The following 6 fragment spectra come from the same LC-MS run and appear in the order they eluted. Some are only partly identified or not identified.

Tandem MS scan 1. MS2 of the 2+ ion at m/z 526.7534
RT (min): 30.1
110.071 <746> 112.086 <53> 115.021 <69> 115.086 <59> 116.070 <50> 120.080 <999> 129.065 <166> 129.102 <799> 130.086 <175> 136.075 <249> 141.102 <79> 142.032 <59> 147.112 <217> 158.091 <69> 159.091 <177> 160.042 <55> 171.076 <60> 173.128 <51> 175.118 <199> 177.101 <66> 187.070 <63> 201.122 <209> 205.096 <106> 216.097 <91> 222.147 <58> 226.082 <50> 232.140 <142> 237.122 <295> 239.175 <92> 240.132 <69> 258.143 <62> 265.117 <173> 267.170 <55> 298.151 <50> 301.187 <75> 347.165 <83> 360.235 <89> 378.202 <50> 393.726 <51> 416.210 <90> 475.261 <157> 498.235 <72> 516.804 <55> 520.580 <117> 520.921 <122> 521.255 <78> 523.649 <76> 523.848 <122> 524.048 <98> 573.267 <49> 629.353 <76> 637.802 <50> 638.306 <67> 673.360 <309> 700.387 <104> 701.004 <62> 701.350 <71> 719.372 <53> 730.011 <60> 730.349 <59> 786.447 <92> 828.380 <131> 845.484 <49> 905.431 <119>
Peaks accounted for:
147.112,y1
719.372,y5
905.431,y7
205.096,b2
129.102,y1-H2O
130.086,y1-NH3
258.143,y2-H2O
701.350,y5-H2O
177.101,a2
573.267,int EEWK
120.080,immonium F
159.091,immonium W
Matches:
  FGEEWKEK (55%)
Neutral mass: 1051.492 Da

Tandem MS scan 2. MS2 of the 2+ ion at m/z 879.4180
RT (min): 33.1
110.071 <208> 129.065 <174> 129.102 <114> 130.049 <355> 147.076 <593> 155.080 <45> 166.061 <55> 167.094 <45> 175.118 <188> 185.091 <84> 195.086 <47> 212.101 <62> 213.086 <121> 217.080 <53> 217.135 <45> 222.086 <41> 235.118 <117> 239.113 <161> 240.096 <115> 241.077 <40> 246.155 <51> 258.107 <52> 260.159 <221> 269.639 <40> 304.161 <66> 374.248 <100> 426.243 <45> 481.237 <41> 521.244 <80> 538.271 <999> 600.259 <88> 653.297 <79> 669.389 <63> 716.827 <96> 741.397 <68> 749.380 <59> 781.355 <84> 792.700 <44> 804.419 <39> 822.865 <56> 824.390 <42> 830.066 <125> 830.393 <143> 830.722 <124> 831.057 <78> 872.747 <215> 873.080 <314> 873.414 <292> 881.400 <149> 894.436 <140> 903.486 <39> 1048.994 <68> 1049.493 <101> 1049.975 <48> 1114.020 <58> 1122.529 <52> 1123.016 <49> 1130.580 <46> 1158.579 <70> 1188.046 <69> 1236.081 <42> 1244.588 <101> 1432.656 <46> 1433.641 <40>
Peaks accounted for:
600.259,y7
426.243,b4
749.380,b7
1158.579,b12
1130.580,a12
Matches:
  RTPAPPEPGSPAPGEGPSG (55%)
Neutral mass: 1756.821 Da

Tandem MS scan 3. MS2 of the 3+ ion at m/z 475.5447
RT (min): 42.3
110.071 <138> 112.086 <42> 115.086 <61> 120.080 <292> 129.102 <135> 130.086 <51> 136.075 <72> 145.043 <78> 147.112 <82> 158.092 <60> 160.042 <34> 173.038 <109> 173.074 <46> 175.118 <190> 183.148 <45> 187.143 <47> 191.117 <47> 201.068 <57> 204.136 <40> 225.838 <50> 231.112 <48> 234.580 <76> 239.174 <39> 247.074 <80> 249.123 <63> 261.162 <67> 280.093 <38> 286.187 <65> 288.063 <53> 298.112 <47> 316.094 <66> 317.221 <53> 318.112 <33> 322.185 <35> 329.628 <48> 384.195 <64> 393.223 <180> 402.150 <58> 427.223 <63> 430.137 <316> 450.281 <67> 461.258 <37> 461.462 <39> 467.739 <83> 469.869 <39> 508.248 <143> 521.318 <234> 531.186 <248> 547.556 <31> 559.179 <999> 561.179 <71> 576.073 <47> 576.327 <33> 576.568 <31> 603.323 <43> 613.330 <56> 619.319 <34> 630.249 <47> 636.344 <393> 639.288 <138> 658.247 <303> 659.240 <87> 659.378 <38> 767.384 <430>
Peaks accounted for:
147.112,y1
450.281,y3
521.318,y4
261.162,y4++
636.344,y5
767.384,y6
384.195,y6++
316.094,b3
430.137,b4
559.179,b5
658.247,b6
129.102,y1-H2O
130.086,y1-NH3
286.187,y2-NH3
619.319,y5-NH3
201.068,b2-H2O
531.186,a5
630.249,a6
469.869,p-NH3+++
247.074,int MD
318.112,int MDA
112.086,immonium R-NH3
120.080,immonium F
Matches:
  M(ox)AD(-h2o)NEVMDAFRK (70%)
Neutral mass: 1423.612 Da

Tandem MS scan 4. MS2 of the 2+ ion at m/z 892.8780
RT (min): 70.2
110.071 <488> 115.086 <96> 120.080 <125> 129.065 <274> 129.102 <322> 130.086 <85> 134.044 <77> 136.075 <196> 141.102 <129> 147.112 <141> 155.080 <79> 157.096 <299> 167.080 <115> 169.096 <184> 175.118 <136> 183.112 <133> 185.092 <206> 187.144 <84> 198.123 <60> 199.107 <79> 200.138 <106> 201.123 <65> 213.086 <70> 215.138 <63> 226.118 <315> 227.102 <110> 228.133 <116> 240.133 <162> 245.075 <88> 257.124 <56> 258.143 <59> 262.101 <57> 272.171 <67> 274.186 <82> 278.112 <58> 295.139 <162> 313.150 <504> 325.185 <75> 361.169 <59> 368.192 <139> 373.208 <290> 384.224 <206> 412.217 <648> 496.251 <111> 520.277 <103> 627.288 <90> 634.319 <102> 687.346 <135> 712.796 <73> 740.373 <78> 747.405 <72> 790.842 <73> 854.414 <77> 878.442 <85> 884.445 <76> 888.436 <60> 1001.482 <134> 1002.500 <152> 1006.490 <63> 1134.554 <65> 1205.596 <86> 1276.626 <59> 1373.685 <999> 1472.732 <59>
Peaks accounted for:
134.044,y1
262.101,y3
361.169,y4
245.075,b2
712.796,b12++
790.842,b14++
136.075,immonium Y
Matches:
  EDMAALEKDYEEVGAD (30%)
Neutral mass: 1783.741 Da

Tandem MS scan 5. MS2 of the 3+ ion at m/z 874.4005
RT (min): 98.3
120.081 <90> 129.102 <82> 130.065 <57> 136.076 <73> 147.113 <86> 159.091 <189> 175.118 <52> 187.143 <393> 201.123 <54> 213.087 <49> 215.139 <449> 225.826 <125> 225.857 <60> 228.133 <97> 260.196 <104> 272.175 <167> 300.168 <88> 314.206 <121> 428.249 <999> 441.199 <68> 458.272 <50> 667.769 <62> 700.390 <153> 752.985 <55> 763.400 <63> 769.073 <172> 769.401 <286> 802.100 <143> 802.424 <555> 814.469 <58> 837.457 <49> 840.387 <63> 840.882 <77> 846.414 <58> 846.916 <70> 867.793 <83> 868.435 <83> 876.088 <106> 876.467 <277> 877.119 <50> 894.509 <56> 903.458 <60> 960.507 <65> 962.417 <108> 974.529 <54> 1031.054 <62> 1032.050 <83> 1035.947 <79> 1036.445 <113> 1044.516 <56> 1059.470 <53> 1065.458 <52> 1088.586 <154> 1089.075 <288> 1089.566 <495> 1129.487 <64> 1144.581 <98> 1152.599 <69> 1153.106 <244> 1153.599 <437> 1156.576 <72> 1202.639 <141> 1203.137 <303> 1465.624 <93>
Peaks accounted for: -
Matches: no confident match
Neutral mass: 2620.180 Da

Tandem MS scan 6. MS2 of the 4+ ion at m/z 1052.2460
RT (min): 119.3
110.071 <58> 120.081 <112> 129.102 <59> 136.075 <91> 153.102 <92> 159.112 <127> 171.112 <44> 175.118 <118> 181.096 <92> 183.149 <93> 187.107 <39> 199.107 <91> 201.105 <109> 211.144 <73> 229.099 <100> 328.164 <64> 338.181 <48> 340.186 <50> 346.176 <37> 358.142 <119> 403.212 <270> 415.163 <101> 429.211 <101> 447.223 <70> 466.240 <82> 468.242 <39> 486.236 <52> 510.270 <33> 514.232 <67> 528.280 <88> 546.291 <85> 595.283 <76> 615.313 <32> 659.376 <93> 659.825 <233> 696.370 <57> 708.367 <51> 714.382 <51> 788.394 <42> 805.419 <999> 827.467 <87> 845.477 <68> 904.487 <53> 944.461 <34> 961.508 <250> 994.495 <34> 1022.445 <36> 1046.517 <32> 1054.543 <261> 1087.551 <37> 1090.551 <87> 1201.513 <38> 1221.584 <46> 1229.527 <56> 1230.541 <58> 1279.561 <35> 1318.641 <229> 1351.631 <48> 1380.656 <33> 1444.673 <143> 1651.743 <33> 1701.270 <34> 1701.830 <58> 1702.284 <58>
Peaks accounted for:
175.118,y1
338.181,y2
466.240,y3
595.283,y4
708.367,y5
805.419,y6
403.212,y6++
904.487,y7
961.508,y8
1090.551,y9
1221.584,y10
1318.641,y11
659.825,y11++
187.107,b2
845.477,b8
1444.673,b26++
1651.743,b30++
1701.270,b31++
346.176,y5-NH3++
788.394,y6-NH3
615.313,b6-H2O
714.382,b7-H2O
827.467,b8-H2O
159.112,a2
171.112,int PT-CO
181.096,int PT-H2O
183.149,int IP-CO
199.107,int PT
201.105,int PM-CO
211.144,int IP
229.099,int PM
340.186,int IPE
358.142,int EPM
415.163,int PMEG
447.223,int PTFT
468.242,int PLEQ
514.232,int PMEGV
546.291,int PTFTV
659.376,int PTFTVI
120.081,immonium F
136.075,immonium Y
Matches:
  SVPTFTVIPEGPRSPS(ph)PLMVVDNEEEPMEGVPLEQYR (40%)
  SVPTFTVIPEGPRS(ph)PSPLMVVDNEEEPMEGVPLEQYR (35%)
Neutral mass: 4204.955 Da

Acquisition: In terms of species, the sample is from Homo sapiens. PBAF (expressed in Expi293F cells) mixed 1:1 with acetylated nucleosome plus ADP-BeF3, cross-linked with DSS, acetone precipitated, reduced, alkylated, trypsin digested, C18 desalted; EASY-nLC, Q Exactive DDA, pLink2 analysis. The sample: strain: Expi293F; material: purified recombinant PBAF complex bound to acetylated nucleosome; treatment: DSS cross-linking with ADP-BeF3. Proteins were subjected to digestion with trypsin. Fragmentation by HCD; spectra measured on Q Exactive.